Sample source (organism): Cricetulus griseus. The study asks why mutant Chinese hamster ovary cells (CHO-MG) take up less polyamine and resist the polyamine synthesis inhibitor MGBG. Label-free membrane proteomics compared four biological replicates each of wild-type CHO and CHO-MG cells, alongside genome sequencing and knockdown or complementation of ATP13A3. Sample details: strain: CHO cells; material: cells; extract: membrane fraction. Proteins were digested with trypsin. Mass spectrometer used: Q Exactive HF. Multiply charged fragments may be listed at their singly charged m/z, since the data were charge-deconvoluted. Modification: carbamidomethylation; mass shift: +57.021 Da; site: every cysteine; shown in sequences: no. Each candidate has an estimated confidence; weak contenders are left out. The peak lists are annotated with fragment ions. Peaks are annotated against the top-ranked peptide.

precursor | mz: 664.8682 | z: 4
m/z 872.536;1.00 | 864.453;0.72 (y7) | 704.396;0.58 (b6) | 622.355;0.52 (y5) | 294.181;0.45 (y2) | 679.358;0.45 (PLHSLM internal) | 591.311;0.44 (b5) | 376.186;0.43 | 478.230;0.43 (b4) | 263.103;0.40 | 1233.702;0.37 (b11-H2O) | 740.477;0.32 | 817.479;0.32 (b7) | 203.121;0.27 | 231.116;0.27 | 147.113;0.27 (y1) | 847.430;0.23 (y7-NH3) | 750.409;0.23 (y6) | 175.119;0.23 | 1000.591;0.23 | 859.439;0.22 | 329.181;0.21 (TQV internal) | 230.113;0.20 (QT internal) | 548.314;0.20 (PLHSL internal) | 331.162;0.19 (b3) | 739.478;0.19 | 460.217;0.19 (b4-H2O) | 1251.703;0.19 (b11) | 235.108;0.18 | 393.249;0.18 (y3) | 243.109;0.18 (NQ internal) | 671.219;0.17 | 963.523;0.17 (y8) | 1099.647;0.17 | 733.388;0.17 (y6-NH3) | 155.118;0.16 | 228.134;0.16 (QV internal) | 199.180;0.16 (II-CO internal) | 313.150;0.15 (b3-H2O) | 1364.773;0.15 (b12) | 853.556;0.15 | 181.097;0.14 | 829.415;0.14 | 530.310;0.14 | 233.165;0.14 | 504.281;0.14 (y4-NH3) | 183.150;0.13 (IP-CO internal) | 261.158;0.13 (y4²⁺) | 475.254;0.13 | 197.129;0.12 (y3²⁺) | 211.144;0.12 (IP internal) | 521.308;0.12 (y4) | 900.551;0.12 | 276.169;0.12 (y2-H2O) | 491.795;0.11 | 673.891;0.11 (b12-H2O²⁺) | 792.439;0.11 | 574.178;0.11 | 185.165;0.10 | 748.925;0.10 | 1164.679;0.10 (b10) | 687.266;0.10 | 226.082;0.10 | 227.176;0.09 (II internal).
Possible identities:
1. SDKFIIIPLHSLMPTVNQTQVFK, probability 99%
Calculated mass: 2655.4458 Da | Precursor mass error: -0.8 ppm | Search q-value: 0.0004 | Neutral mass: 2655.444 Da